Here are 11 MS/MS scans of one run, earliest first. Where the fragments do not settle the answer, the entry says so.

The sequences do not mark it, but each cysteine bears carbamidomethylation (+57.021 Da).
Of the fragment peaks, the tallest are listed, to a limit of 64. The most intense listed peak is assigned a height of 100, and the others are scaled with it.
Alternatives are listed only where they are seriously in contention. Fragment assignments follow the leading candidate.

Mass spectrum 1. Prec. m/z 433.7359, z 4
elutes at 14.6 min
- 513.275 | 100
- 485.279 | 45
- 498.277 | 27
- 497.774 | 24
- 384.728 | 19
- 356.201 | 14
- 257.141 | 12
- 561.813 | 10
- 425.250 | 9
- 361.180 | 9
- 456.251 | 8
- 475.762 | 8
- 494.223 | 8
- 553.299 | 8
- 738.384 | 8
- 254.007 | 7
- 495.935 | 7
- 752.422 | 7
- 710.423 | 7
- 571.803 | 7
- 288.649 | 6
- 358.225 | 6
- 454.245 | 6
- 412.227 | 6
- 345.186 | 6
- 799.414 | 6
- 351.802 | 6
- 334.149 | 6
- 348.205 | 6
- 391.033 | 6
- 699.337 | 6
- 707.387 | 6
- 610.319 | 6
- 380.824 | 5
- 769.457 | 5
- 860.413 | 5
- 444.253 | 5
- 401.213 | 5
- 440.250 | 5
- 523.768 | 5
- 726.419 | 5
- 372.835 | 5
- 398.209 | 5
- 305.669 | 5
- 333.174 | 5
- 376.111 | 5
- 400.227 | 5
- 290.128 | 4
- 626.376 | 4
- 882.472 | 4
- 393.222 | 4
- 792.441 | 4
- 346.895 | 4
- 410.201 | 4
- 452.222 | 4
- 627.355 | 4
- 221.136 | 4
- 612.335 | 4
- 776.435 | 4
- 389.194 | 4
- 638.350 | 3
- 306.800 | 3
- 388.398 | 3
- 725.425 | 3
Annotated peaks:
y4: 444.253
y7²⁺: 384.728
y9²⁺: 497.774
y10²⁺: 561.813
b3: 345.186
b5: 513.275
b5²⁺: 257.141
b6: 610.319
b6²⁺: 305.669
b7: 738.384
y8-H2O²⁺: 440.250
y10-NH3²⁺: 553.299
b7-NH3²⁺: 361.180
a5: 485.279
SRPA internal: 412.227
y9²⁺ M+1: 498.277
Candidates, best first:
#1 TSRPAPQPEPARPTAR: 85%
Modified residues: none | Monoisotopic mass: 1730.9176 Da | Precursor mass error: -1.8 ppm | Cleavages seen: 6 of 15 | Observed mass: 1730.914 Da | Stretches of unproven order: T1-R3, P4-A5, P8-E9, P10-R12, P13-R16

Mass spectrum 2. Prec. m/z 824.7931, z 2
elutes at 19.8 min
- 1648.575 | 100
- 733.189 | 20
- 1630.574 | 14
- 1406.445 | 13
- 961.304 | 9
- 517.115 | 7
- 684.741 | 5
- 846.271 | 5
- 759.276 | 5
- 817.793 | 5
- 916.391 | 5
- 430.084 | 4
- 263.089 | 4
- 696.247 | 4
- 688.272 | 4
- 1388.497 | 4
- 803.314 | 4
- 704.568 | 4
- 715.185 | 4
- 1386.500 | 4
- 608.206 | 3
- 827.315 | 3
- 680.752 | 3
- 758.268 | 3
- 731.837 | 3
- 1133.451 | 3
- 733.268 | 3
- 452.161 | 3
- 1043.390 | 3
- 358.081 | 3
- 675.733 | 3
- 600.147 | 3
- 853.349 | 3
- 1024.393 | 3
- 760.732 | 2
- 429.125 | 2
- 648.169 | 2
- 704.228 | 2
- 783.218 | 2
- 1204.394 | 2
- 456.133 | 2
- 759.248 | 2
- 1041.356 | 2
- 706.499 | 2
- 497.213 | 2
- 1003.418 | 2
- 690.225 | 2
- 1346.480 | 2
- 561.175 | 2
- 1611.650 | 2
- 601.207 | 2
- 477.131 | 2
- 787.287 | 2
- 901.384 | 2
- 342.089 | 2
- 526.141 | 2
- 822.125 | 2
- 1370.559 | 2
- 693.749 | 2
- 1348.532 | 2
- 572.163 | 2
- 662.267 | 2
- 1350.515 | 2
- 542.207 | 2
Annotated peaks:
y2: 263.089
y3: 430.084
y4: 517.115
y6: 733.189
y7: 846.271
y8: 961.304
y10: 1204.394
y12: 1406.445
b6: 688.272
b7: 803.314
b8: 916.391
b9: 1003.418
b12: 1386.500
y6-H2O: 715.185
b5-NH3: 542.207
p: 1648.575
Candidates, best first:
#1 LESDNEDLSESEED plus a potassium ion in place of a proton (+37.956 Da), site not determined: 90%
Observed mass: 1647.572 Da

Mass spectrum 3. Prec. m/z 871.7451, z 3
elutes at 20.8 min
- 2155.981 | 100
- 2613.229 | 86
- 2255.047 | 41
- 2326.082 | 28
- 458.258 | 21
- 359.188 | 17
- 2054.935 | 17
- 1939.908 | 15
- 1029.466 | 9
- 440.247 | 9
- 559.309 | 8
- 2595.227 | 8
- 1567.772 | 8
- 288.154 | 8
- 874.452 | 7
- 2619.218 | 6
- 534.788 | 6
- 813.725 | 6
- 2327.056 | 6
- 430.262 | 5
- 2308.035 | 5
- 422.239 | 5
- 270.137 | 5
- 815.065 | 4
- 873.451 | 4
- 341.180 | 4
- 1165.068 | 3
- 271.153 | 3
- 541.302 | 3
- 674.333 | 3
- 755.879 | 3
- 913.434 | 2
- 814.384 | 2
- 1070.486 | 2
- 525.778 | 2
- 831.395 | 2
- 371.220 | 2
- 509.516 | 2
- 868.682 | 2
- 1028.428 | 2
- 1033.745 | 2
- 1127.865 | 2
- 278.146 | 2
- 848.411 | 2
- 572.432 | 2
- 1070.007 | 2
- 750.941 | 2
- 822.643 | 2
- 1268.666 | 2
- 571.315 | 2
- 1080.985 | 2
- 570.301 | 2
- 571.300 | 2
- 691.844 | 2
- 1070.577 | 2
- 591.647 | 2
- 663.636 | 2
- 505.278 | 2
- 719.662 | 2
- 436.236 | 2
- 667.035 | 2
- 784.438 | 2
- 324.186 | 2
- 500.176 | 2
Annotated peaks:
y10²⁺: 534.788
y11²⁺: 570.301
y14²⁺: 691.844
y15²⁺: 755.879
y16: 1567.772
y17²⁺: 848.411
y19: 1939.908
y20: 2054.935
y21: 2155.981
y22: 2255.047
y23: 2326.082
y24³⁺: 813.725
b3: 288.154
b4: 359.188
b5: 458.258
b6: 559.309
b7: 674.333
y10-H2O²⁺: 525.778
y23-H2O: 2308.035
b4-H2O: 341.180
b5-H2O: 440.247
b6-H2O: 541.302
p: 2613.229
Candidates, best first:
#1 SSLAVTDDEQGQDGAAPTPDKPASQK: 90%
Modified residues: none | Monoisotopic mass: 2612.2202 Da | Precursor mass error: -2.6 ppm | Cleavages seen: 12 of 25 | Observed mass: 2612.213 Da | Stretches of unproven order: D8-E9, D13-A15, P17-K26

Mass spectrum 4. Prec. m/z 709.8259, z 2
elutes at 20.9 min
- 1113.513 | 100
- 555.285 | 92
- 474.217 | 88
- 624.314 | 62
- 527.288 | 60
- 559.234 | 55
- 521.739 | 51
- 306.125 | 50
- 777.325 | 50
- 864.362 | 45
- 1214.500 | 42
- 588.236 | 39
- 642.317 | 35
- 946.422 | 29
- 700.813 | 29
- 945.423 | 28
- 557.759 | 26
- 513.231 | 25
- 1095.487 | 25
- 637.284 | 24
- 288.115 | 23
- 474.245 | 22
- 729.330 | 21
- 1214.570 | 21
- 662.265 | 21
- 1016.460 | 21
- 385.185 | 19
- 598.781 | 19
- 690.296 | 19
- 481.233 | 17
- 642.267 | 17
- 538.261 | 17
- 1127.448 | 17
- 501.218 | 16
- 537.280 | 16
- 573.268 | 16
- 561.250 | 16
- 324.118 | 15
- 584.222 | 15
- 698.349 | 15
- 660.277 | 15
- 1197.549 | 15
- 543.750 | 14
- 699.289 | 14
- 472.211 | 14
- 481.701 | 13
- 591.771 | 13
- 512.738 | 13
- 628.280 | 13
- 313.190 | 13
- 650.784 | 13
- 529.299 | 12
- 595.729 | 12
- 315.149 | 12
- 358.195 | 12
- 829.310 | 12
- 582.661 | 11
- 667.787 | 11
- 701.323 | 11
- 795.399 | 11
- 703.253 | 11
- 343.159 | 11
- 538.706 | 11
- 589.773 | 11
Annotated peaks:
y3: 306.125
y5: 474.217
y7: 690.296
y8: 777.325
y9: 864.362
b5: 385.185
b7: 555.285
b8: 642.317
b11: 945.423
b13: 1113.513
b14: 1214.570
y3-H2O: 288.115
y11-H2O: 1016.460
b7-H2O: 537.280
b7-NH3: 538.261
b8-H2O: 624.314
b13-H2O: 1095.487
b14-NH3: 1197.549
a7: 527.288
p-H2O²⁺: 700.813
b11 M+1: 946.422
Candidates, best first:
#1 AGQGAGLSSTDPATGE: 90%
Modified residues: none | Monoisotopic mass: 1417.6321 Da | Precursor mass error: +3.6 ppm | Cleavages seen: 7 of 15 | Observed mass: 1417.637 Da | Stretches of unproven order: A1-A5, G6-L7, T10-D11, P12-A13, G15-E16

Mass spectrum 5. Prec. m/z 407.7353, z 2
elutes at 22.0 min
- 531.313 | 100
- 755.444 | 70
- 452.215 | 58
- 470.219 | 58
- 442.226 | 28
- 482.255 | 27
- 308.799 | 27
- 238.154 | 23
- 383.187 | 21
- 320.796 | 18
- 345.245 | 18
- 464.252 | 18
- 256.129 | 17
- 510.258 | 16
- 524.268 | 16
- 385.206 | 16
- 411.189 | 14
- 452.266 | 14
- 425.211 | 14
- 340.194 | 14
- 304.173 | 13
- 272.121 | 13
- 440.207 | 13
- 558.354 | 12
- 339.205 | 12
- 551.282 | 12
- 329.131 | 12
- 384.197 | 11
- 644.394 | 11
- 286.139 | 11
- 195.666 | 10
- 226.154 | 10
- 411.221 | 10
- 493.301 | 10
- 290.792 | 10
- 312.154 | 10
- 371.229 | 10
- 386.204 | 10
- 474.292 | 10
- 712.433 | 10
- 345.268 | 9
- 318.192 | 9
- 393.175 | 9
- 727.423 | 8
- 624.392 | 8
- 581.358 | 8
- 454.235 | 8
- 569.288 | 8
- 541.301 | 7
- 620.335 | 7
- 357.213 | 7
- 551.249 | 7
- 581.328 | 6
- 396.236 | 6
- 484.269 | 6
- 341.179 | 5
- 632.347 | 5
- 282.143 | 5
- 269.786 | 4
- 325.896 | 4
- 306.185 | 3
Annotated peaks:
y3: 345.245
y4: 474.292
y5: 531.313
y6: 644.394
y7: 727.423
b4: 341.179
b5: 470.219
b6: 569.288
b5-H2O: 452.215
b6-H2O: 551.282
a5: 442.226
GEV internal: 286.139
T[-18.0106]IGE internal: 383.187
GEVV internal: 385.206
Candidates, best first:
#1 ST[-18.0106]IGEVVK: 65%
#2 S[-18.0106]TIGEVVK: 20%
Observed mass: 813.456 Da

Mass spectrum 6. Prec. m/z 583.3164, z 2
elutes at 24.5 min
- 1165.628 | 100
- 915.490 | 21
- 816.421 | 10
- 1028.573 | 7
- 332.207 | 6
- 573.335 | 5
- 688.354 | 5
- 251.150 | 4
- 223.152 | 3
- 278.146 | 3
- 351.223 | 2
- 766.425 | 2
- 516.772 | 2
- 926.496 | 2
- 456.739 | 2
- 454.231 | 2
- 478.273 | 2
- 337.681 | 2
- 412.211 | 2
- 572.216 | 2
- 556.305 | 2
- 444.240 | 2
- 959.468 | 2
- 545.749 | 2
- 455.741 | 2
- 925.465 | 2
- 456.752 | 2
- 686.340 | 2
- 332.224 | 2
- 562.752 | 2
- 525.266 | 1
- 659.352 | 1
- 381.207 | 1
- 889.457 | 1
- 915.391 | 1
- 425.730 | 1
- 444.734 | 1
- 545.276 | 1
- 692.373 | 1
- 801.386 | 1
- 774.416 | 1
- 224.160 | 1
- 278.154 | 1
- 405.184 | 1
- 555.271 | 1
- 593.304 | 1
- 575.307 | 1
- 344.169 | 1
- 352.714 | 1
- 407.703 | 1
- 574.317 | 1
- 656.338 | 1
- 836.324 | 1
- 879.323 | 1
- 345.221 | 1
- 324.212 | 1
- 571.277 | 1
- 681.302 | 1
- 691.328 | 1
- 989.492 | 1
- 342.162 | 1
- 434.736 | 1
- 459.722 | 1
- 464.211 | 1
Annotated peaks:
y3: 345.221
y5: 573.335
y7: 816.421
y8: 915.490
y9: 1028.573
b2: 251.150
b4: 478.273
b5: 593.304
b6: 692.373
y5-NH3: 556.305
b3-H2O: 332.207
b6-H2O²⁺: 337.681
p-H2O²⁺: 574.317
p: 1165.628
Candidates, best first:
#1 HLVQDVEGLR: 99%
Modified residues: none | Monoisotopic mass: 1164.6251 Da | Precursor mass error: -5.9 ppm | Cleavages seen: 7 of 9 | Observed mass: 1164.618 Da | Stretches of unproven order: G8-R10

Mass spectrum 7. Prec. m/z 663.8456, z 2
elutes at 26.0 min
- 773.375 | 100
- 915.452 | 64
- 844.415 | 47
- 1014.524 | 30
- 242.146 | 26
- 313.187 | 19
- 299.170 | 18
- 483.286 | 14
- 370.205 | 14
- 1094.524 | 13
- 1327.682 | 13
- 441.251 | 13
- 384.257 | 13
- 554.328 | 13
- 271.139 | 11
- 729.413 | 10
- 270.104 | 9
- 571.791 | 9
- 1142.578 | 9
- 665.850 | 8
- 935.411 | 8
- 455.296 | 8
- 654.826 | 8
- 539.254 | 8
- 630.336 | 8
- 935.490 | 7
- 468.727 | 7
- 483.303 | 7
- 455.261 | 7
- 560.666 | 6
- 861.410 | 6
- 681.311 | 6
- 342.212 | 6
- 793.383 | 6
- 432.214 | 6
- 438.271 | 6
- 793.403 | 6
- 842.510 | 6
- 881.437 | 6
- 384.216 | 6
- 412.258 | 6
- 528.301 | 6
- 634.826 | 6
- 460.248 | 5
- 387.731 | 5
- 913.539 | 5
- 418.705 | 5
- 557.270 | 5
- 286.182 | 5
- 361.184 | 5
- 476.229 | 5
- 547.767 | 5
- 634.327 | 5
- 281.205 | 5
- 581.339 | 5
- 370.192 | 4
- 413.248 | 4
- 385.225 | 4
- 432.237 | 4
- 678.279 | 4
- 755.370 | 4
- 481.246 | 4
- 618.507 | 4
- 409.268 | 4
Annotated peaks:
y3: 361.184
y4: 460.248
y7: 773.375
y8: 844.415
y9: 915.452
y10: 1014.524
y12: 1142.578
y12²⁺: 571.791
b3: 242.146
b4: 313.187
b5: 412.258
b6: 483.286
b7: 554.328
y5-H2O: 557.270
y7-H2O: 755.370
a5: 384.257
a6: 455.296
GAVA internal: 299.170
Candidates, best first:
#1 AIGAVAAPTDVADR: 90%
Modified residues: none | Monoisotopic mass: 1325.6939 Da | Precursor mass error: -13.0 ppm | Cleavages seen: 8 of 13 | Observed mass: 1325.677 Da | Stretches of unproven order: A1-I2, P8-D10, A12-R14

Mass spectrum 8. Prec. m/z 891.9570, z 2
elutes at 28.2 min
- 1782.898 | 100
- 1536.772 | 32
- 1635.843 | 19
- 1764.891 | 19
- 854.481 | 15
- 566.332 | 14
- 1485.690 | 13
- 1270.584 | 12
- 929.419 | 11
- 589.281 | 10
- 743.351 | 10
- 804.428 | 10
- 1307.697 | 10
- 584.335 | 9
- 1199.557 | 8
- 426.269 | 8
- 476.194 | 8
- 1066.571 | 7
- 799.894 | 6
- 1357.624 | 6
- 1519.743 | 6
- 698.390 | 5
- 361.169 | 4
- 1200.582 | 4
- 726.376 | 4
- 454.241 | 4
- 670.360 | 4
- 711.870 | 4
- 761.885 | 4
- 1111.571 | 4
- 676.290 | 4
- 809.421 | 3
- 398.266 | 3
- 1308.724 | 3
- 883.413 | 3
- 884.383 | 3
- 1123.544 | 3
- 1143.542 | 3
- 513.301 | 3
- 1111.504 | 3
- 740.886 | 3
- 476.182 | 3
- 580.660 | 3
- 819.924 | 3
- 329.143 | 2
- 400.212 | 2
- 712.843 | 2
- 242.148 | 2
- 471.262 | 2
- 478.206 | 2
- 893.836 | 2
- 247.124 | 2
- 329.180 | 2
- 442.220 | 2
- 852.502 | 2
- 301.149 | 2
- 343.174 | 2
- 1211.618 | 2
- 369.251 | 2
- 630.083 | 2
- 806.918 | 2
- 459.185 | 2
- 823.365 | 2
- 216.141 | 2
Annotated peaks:
y2: 247.124
y4: 361.169
y5: 476.194
y6: 589.281
y9: 929.419
y12: 1199.557
y13: 1270.584
y14: 1357.624
y15: 1485.690
y15²⁺: 743.351
y16²⁺: 799.894
b4: 426.269
b5: 513.301
b6: 584.335
b8: 698.390
b9: 854.481
b11: 1066.571
b13: 1307.697
b14²⁺: 711.870
b16: 1536.772
b17: 1635.843
b6-H2O: 566.332
b16-NH3: 1519.743
b17-H2O²⁺: 809.421
p: 1782.898
IQ internal: 242.148
DGGV internal: 329.143
IQS internal: 329.180
Candidates, best first:
#1 ALIQSAGGRPDQLDGGVE: 99%
Modified residues: none | Monoisotopic mass: 1781.8908 Da | Precursor mass error: +4.9 ppm | Cleavages seen: 13 of 17 | Observed mass: 1781.899 Da | Stretches of unproven order: A1-L2, P10-D11

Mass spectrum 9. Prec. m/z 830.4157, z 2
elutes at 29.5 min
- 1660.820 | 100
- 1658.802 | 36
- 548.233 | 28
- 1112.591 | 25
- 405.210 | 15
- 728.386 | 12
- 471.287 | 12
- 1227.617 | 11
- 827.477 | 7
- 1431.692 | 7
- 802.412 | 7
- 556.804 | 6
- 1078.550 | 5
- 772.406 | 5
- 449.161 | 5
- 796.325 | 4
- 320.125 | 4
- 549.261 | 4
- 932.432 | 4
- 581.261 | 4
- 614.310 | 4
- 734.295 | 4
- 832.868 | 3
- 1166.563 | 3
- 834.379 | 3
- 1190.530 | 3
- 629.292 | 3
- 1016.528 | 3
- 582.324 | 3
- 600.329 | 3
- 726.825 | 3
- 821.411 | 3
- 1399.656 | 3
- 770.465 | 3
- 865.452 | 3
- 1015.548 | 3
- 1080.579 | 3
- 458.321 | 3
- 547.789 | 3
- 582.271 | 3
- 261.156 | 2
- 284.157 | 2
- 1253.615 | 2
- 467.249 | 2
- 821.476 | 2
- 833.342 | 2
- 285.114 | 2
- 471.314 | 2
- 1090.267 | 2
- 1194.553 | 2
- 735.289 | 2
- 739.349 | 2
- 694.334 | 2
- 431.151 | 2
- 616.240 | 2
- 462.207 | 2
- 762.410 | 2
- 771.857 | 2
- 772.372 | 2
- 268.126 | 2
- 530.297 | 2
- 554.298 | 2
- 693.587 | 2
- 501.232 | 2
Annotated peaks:
y2: 261.156
y4: 471.287
y5: 600.329
y6: 728.386
y7: 827.477
y9: 1015.548
y10: 1112.591
y10²⁺: 556.804
y11: 1227.617
y11²⁺: 614.310
y13: 1431.692
b5: 548.233
b9: 932.432
b13: 1399.656
y10-H2O²⁺: 547.789
y14-NH3²⁺: 772.372
b3-H2O: 268.126
p-H2O²⁺: 821.411
GFD internal: 320.125
Candidates, best first:
#1 VEGFDPSTVQQ[+0.9840]PINK: 80%
#2 VEGFDPSTVQ[+0.9840]QPINK: 15%
Observed mass: 1658.817 Da

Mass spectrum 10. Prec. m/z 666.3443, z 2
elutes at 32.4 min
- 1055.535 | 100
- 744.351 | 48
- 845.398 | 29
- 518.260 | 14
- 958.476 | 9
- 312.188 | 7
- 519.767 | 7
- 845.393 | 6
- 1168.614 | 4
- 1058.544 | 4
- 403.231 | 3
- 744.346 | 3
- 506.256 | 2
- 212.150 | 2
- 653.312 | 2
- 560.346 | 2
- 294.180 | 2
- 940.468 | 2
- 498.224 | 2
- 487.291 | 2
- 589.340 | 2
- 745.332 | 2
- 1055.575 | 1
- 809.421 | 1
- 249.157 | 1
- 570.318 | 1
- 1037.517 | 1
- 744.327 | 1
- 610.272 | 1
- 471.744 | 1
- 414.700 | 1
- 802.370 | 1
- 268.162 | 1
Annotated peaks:
y3: 403.231
y4: 518.260
y6: 744.351
y7: 845.398
y8: 958.476
y9: 1055.535
y10: 1168.614
b4: 487.291
y8-H2O: 940.468
y9-H2O: 1037.517
a2: 249.157
PLTPED internal: 653.312
Candidates, best first:
#1 YLPLTPEDRVE: 99%
Modified residues: none | Monoisotopic mass: 1330.6769 Da | Precursor mass error: -2.1 ppm | Cleavages seen: 7 of 10 | Observed mass: 1330.674 Da | Stretches of unproven order: P6-E7, R9-E11

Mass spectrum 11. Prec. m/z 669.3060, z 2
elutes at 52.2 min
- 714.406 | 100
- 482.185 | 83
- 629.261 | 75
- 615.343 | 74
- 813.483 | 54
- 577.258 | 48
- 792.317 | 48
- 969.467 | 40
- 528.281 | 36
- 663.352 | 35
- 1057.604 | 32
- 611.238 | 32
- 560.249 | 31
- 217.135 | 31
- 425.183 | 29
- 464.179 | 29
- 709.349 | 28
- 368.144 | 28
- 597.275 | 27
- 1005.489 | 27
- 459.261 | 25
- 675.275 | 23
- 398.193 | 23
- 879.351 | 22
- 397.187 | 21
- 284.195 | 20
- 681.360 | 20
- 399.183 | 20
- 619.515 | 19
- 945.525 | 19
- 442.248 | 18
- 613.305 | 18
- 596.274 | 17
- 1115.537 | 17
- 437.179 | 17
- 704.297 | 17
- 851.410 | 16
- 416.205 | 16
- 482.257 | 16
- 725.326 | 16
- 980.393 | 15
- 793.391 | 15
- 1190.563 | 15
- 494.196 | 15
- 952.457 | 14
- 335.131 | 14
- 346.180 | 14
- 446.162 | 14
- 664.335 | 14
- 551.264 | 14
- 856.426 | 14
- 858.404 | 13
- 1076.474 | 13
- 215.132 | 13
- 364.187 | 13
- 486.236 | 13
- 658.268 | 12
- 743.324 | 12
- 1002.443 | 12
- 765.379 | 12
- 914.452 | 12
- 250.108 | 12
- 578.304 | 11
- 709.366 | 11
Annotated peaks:
y3: 368.144
y5: 482.185
y6: 629.261
y7: 792.317
y8: 879.351
y9: 980.393
b4: 459.261
b6: 709.366
b7: 856.426
b11: 1190.563
y5-H2O: 464.179
y6-H2O: 611.238
b5-H2O: 528.281
b9-H2O: 952.457
b10-H2O: 1115.537
a2: 217.135
a6: 681.360
GGYG internal: 335.131
MLT internal: 346.180
YFGG internal: 425.183
Candidates, best first:
#1 LMLTSYFGGYGE: 99%
Modified residues: none | Monoisotopic mass: 1336.6009 Da | Precursor mass error: -2.6 ppm | Cleavages seen: 7 of 11 | Observed mass: 1336.597 Da | Stretches of unproven order: L1-L3, Y10-G11

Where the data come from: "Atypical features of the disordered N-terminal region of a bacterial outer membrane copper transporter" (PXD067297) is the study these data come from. The specimen is from Caulobacter vibrioides NA1000. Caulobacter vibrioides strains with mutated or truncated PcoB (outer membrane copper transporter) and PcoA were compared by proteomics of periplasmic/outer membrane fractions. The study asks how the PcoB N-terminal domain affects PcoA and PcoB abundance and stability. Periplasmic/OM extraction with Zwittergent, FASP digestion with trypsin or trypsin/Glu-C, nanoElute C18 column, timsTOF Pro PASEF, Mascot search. Experimental condition: strain: NA1000; medium: PYE. Enzyme: trypsin. Acquisition was done on timsTOF Pro.